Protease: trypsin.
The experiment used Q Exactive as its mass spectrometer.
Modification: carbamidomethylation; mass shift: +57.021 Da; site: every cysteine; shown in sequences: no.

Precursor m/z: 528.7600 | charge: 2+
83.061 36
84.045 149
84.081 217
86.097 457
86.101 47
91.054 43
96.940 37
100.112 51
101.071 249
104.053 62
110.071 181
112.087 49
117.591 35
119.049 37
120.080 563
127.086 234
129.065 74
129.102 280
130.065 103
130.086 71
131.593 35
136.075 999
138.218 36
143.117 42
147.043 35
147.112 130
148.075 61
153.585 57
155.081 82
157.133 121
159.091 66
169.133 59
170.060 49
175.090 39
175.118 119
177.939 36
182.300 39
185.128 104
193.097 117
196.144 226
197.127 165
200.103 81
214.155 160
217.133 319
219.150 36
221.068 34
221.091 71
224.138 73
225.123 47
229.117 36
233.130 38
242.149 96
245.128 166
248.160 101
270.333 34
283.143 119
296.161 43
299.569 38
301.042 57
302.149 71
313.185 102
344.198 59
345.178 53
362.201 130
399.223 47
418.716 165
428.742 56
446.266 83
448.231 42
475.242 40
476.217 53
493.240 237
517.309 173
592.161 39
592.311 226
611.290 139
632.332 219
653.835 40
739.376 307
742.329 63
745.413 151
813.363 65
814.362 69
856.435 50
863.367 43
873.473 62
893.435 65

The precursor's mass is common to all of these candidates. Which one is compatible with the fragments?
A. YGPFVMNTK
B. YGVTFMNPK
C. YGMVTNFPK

A, namely YGPFVMNTK.

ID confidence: 0.99
Matched peaks:
  84.08 Imm-K-17
  104.05 Imm-M
  120.08 Imm-F
  129.10 y1-18
  130.09 y1-17
  136.08 Imm-Y
  147.11 y1
  193.10 a2
  221.09 b2
  248.16 y2
  302.15 int GPF
  344.20 y3-18
  345.18 y3-17
  362.20 y3
  418.72 y7^2
  476.22 y4-17
  493.24 y4
  592.31 y5
  739.38 y6
  893.44 y8